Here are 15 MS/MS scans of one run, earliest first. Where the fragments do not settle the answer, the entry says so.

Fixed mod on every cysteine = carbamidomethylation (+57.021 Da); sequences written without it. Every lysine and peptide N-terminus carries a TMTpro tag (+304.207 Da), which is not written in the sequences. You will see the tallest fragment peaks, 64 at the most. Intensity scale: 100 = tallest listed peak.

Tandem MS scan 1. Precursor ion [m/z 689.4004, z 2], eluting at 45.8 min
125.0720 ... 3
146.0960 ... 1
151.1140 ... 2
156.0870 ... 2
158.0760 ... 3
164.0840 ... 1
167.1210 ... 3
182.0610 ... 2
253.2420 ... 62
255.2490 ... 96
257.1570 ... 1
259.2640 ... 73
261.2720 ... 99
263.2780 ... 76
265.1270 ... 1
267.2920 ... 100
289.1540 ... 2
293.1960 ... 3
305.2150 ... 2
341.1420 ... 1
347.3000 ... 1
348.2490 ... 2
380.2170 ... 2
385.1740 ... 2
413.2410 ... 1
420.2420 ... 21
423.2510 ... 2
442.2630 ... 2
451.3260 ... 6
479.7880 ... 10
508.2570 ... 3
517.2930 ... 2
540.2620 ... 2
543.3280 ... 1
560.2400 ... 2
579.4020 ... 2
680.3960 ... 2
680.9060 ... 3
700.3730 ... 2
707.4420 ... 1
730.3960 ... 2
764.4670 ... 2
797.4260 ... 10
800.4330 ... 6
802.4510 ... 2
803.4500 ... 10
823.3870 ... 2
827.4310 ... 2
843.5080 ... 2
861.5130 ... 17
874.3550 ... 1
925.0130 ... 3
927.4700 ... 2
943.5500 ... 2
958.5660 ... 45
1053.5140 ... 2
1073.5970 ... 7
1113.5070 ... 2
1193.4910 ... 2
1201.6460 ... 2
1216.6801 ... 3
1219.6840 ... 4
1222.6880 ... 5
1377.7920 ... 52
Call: DPPGQQK (confidence 90%)
Matched peaks: 451.3260 [y1]; 707.4420 [y3]; 764.4670 [y4]; 861.5130 [y5]; 958.5660 [y6]; 479.7880 [y6++]; 420.2420 [b1]; 517.2930 [b2]; 927.4700 [b6]; 680.3960 [p-H2O++]; 1377.7920 [p]; 305.2150 [cleaved tag]

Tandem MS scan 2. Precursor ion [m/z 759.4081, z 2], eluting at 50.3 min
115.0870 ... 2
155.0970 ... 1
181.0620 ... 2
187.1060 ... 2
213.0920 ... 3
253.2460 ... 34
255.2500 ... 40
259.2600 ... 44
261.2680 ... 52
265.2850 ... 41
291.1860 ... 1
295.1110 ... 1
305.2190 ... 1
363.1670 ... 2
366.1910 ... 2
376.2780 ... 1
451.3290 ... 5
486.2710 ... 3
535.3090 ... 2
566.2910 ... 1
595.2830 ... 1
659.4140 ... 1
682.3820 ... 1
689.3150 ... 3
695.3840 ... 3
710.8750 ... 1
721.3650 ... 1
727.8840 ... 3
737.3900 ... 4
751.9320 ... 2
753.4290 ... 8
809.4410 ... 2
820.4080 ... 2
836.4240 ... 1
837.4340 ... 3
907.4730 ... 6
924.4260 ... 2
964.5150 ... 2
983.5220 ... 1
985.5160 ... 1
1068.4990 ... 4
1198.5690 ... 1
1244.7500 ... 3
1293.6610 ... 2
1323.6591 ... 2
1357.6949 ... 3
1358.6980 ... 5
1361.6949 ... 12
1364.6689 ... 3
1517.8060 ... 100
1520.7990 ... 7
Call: ETTEAACK (confidence 90%)
Matched peaks: 682.3820 [y3]; 753.4290 [y4]; 983.5220 [y6]; 535.3090 [b2]; 836.4240 [b5]; 907.4730 [b6]

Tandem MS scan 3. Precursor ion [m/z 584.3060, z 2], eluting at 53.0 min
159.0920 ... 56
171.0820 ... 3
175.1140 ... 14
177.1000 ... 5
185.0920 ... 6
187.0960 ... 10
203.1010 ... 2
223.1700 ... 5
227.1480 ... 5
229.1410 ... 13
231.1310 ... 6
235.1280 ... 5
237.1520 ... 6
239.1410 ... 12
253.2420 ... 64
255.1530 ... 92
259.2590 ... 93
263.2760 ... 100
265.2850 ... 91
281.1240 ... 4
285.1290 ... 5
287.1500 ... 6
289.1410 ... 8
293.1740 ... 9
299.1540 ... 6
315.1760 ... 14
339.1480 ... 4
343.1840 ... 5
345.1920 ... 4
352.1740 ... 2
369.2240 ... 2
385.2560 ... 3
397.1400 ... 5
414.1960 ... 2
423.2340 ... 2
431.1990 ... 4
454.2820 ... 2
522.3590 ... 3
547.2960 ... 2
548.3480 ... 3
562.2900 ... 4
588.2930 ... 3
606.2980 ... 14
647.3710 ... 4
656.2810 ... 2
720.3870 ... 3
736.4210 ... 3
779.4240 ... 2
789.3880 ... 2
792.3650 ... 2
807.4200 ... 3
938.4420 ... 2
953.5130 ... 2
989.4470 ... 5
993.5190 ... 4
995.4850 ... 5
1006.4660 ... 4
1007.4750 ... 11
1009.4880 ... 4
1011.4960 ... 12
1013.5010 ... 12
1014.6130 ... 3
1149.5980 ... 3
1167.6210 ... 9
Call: AADTGSWR (confidence 90%)
Matched peaks: 606.2980 [y5]; 792.3650 [y7]; 720.3870 [b5]; 807.4200 [b6]; 431.1990 [y3-NH3]; 588.2930 [y5-H2O]; 779.4240 [a6]; 159.0920 [immonium W]

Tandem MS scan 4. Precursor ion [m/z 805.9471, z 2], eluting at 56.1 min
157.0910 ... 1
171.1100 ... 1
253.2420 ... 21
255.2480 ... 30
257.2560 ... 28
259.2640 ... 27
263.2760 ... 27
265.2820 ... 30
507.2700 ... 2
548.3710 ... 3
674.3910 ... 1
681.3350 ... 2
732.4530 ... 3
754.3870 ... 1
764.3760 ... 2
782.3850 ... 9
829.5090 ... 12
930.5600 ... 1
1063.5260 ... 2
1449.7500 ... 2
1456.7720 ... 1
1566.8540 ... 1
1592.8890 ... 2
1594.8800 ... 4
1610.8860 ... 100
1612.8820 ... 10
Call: SDSSTPPSPK (confidence 90%)
Matched peaks: 548.3710 [y2]; 732.4530 [y4]; 829.5090 [y5]; 930.5600 [y6]; 507.2700 [b2]; 681.3350 [b4]; 782.3850 [b5]; 1063.5260 [b8]; 764.3760 [b5-H2O]; 754.3870 [a5]; 1610.8860 [p]

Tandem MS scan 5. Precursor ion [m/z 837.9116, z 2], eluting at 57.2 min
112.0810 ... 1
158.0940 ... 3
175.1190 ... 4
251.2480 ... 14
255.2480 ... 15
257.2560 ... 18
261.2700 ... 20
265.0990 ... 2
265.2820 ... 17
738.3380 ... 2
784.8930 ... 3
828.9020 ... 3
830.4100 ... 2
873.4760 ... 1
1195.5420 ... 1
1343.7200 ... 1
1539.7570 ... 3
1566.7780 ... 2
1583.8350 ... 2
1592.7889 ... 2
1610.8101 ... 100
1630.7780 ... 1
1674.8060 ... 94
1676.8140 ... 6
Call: GCTDNM(+15.99)TLTVSR (confidence 60%)
Matched peaks: 175.1190 [y1]; 738.3380 [b4]; 158.0940 [y1-NH3]; 873.4760 [y8-CH4SO]; 1195.5420 [b8-H2O]; 828.9020 [p-H2O++]; 1674.8060 [p]

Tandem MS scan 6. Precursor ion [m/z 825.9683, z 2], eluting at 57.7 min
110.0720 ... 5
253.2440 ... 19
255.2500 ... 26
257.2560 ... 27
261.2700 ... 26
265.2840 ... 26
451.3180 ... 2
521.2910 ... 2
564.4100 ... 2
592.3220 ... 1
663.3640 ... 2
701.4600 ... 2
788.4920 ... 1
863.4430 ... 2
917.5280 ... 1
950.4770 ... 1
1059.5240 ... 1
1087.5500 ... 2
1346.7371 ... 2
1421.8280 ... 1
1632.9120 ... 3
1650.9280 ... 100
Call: SEAAAESHLK (confidence 90%)
Matched peaks: 451.3180 [y1]; 564.4100 [y2]; 701.4600 [y3]; 788.4920 [y4]; 917.5280 [y5]; 521.2910 [b2]; 592.3220 [b3]; 663.3640 [b4]; 863.4430 [b6]; 950.4770 [b7]; 1087.5500 [b8]; 1650.9280 [p]; 110.0720 [immonium H]

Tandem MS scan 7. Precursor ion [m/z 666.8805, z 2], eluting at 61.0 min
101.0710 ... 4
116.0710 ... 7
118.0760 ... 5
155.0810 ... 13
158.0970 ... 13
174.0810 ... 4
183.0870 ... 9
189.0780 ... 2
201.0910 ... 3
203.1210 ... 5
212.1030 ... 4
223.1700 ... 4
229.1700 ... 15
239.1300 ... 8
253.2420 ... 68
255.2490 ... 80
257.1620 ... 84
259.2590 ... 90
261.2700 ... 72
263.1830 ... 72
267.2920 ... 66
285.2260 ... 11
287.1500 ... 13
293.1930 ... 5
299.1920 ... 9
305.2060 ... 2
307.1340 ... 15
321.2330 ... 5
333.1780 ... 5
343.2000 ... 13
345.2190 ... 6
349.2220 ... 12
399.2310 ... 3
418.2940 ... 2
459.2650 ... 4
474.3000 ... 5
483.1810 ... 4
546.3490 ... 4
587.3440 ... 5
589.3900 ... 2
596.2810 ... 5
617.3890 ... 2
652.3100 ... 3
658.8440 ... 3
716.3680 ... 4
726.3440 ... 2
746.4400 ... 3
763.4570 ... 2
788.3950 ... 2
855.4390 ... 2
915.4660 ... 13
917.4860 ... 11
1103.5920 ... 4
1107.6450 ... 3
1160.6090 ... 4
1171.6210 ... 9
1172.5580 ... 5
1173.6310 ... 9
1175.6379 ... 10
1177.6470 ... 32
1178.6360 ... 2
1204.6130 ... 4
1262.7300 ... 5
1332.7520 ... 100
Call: IQAENGLQR (confidence 90%)
Matched peaks: 716.3680 [y6]; 915.4660 [y8]; 418.2940 [b1]; 546.3490 [b2]; 617.3890 [b3]; 746.4400 [b4]; 917.4860 [b6]; 399.2310 [y3-NH3]; 589.3900 [a3]; 1332.7520 [p]; 101.0710 [immonium Q]

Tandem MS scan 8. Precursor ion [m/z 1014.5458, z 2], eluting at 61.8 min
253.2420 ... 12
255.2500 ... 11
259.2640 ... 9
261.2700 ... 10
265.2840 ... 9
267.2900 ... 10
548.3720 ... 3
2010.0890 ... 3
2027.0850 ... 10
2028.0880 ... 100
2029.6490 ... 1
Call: TNNSEQGSLSSAPK (confidence 60%)
Matched peaks: 548.3720 [y2]; 2028.0880 [p]

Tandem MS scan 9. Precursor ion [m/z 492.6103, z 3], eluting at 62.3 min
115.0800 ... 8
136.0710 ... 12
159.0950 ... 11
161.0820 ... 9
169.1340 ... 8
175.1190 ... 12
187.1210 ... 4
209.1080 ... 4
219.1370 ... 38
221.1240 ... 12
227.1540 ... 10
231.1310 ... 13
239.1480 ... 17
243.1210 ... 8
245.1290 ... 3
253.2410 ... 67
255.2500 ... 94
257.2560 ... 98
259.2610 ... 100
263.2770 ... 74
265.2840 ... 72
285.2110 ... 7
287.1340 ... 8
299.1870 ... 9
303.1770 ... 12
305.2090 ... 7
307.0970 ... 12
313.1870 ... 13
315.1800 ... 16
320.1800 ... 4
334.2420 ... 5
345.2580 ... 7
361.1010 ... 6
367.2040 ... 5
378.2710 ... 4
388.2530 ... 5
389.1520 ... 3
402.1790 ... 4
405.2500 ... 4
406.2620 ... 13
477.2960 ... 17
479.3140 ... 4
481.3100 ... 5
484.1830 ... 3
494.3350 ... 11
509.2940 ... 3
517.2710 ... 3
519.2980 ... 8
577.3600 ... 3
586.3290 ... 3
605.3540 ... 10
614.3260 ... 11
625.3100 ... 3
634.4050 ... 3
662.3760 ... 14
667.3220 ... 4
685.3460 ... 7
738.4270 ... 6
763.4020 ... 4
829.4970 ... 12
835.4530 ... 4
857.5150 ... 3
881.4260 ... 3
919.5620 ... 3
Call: TAQGLSPVDQR (confidence 90%)
Matched peaks: 175.1190 [y1]; 303.1770 [y2]; 517.2710 [y4]; 614.3260 [y5]; 406.2620 [b1]; 477.2960 [b2]; 605.3540 [b3]; 662.3760 [b4]; 378.2710 [a1]; 577.3600 [a3]

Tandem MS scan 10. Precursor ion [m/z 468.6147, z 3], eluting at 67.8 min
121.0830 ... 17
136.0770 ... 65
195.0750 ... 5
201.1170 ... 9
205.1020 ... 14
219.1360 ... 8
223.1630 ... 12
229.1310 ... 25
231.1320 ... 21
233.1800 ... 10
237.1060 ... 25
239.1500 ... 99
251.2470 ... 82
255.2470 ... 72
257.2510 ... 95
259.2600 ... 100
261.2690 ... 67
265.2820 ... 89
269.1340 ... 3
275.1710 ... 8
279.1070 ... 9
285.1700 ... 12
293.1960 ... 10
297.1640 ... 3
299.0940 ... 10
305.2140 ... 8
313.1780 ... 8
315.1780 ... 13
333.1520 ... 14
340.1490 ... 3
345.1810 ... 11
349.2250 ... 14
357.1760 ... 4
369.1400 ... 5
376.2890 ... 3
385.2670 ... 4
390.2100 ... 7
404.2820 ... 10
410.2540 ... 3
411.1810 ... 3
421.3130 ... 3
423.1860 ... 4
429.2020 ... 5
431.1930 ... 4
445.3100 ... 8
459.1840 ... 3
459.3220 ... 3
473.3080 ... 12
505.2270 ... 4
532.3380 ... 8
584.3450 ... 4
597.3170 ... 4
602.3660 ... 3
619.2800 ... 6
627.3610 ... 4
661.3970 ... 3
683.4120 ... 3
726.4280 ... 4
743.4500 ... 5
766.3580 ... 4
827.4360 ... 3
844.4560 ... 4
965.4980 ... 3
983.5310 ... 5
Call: VQEVAELRR (confidence 90%)
Matched peaks: 743.4500 [y6]; 404.2820 [b1]; 532.3380 [b2]; 661.3970 [b3]; 627.3610 [y5-NH3]; 726.4280 [y6-NH3]; 983.5310 [y8-NH3]; 376.2890 [a1]; 305.2140 [cleaved tag]

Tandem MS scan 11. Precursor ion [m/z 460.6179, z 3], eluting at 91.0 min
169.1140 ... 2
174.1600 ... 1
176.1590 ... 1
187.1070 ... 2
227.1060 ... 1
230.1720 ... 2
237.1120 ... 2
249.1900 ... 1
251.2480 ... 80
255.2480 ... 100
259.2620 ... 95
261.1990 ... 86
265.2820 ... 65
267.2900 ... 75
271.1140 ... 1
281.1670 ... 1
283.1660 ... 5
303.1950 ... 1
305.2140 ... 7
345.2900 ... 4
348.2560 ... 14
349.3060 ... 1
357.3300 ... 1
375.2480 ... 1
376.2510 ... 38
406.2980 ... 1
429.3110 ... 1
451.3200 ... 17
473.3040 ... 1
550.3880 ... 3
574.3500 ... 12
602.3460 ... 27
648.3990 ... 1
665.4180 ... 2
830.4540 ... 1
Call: APELDVK (confidence 99%)
Matched peaks: 451.3200 [y1]; 550.3880 [y2]; 665.4180 [y3]; 376.2510 [b1]; 473.3040 [b2]; 602.3460 [b3]; 830.4540 [b5]; 348.2560 [a1]; 574.3500 [a3]; 305.2140 [cleaved tag]

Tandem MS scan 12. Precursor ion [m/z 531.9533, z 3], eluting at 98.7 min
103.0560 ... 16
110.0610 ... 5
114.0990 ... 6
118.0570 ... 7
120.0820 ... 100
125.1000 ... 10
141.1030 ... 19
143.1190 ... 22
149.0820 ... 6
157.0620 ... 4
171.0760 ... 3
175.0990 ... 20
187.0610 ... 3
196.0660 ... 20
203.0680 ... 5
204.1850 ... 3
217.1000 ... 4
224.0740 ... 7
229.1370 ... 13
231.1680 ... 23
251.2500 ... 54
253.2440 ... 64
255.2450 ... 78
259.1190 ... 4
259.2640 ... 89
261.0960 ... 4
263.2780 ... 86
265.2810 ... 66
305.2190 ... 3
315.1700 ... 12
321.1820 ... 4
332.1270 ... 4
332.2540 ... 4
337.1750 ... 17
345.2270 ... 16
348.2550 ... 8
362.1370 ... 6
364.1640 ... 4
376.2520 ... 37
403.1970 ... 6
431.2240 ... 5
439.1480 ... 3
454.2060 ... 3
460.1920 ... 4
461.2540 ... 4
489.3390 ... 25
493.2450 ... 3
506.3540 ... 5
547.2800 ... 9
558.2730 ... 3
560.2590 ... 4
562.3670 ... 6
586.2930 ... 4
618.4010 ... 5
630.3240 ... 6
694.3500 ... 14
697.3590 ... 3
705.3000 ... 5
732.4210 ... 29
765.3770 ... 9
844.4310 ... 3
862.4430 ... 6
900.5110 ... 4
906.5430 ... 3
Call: AIQDPAFSDGIR (confidence 99%)
Matched peaks: 345.2270 [y3]; 547.2800 [y5]; 694.3500 [y6]; 765.3770 [y7]; 862.4430 [y8]; 376.2520 [b1]; 489.3390 [b2]; 732.4210 [b4]; 900.5110 [b6]; 844.4310 [y8-H2O]; 348.2550 [a1]; 403.1970 [int(PAFS)]; 120.0820 [immonium F]

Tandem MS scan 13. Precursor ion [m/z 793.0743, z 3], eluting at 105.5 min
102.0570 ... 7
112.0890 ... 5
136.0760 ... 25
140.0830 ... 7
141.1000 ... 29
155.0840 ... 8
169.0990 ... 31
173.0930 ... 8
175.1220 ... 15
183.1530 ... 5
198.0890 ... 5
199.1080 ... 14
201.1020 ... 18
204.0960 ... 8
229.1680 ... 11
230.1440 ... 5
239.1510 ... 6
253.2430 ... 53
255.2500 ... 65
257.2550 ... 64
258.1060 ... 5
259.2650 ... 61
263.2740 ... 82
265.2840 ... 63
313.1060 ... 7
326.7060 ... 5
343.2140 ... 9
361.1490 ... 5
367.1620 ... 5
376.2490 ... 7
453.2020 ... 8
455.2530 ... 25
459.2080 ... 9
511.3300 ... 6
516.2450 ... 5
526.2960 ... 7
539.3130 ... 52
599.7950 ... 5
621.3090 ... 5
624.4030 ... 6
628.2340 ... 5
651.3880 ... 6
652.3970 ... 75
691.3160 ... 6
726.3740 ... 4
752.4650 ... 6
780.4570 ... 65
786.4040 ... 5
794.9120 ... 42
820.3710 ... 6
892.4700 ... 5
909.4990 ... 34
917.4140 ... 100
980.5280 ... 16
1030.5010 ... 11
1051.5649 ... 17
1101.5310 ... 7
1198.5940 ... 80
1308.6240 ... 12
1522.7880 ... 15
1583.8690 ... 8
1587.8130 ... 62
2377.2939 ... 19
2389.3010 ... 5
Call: AYLQEAAQPALPEACSTPR (confidence 99%)
Matched peaks: 175.1220 [y1]; 691.3160 [y6]; 820.3710 [y7]; 917.4140 [y8]; 459.2080 [y8++]; 1030.5010 [y9]; 1101.5310 [y10]; 1198.5940 [y11]; 599.7950 [y11++]; 376.2490 [b1]; 539.3130 [b2]; 652.3970 [b3]; 780.4570 [b4]; 909.4990 [b5]; 980.5280 [b6]; 1051.5649 [b7]; 1308.6240 [y12-H2O]; 892.4700 [b5-NH3]; 624.4030 [a3]; 752.4650 [a4]; 199.1080 [int(TP)]; 258.1060 [int(QE)]; 136.0760 [immonium Y]

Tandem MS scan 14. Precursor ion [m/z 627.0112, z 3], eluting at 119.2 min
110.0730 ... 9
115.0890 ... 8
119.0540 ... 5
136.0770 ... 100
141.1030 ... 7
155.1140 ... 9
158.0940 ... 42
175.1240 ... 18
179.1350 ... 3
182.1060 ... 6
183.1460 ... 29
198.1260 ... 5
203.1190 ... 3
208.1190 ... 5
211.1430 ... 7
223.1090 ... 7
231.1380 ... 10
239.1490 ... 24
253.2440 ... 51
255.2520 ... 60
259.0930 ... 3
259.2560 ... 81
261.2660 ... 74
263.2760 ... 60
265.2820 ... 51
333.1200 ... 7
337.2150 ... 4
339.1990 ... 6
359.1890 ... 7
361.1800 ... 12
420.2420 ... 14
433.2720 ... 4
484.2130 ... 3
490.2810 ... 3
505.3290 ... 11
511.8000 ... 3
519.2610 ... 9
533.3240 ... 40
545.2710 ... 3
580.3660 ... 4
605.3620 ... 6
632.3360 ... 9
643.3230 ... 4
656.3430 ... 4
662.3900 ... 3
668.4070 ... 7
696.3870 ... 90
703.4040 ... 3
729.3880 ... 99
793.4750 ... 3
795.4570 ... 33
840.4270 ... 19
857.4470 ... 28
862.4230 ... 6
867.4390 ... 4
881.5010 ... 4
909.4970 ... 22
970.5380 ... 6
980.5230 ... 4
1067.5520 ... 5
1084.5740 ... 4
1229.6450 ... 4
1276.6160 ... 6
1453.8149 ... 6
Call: DLYVNIQPLQESR (confidence 99%)
Matched peaks: 632.3360 [y5]; 729.3880 [y6]; 857.4470 [y7]; 970.5380 [y8]; 1084.5740 [y9]; 420.2420 [b1]; 533.3240 [b2]; 696.3870 [b3]; 795.4570 [b4]; 909.4970 [b5]; 158.0940 [y1-NH3]; 840.4270 [y7-NH3]; 1067.5520 [y9-NH3]; 505.3290 [a2]; 881.5010 [a5]; 211.1430 [int(PL)]; 136.0770 [immonium Y]

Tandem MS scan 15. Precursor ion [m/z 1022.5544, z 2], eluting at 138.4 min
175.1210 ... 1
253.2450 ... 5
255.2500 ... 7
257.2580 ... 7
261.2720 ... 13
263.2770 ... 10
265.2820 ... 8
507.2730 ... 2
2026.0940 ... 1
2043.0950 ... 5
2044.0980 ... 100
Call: SDPDLVAQNIDAVLNR (confidence 60%)
Matched peaks: 175.1210 [y1]; 507.2730 [b2]; 2044.0980 [p]

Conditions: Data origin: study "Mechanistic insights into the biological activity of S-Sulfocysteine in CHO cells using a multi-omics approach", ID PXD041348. Organism: Cricetulus griseus. Recorded for this sample: run type: fraction series; strain: CHO-K1 GS; material: cells; extract: tryptic peptides, high pH reversed-phase fraction; fraction: fraction 2. Proteolysis was carried out with trypsin. Mass spectrometer: timsTOF Pro.